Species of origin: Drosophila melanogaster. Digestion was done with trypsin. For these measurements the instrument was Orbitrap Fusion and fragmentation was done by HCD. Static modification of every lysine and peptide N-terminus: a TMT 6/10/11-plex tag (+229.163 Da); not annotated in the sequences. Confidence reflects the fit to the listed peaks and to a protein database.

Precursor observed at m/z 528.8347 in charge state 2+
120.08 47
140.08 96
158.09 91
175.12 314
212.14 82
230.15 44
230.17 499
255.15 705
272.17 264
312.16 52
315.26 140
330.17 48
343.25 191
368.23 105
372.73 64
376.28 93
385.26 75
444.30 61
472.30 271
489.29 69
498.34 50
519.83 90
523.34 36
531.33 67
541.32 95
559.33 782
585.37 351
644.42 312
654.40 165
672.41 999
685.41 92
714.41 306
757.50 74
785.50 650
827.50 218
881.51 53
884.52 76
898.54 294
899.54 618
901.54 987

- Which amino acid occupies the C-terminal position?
  Arginine [R].

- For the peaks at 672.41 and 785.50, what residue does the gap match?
  Delta = 113.09; match: leucine or isoleucine (L/I) (residue mass 113.08).

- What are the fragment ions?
  y1 175.12; y2 272.17; y3 385.26; y6 714.41; b1 343.25; b4 672.41; b5 785.50; y1-NH3 158.09; y2-NH3 255.15; y3-NH3 368.23; b4-H2O 654.40; a1 315.26; a4 644.42; a5 757.50; prec-H2O^2 519.83; internal LES-H2O 312.16; internal LES 330.17; intact tag 230.17

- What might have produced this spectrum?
  ILESLPR
Est. probability: 90%
Also possible: none close

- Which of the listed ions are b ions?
  b1, b4 and b5.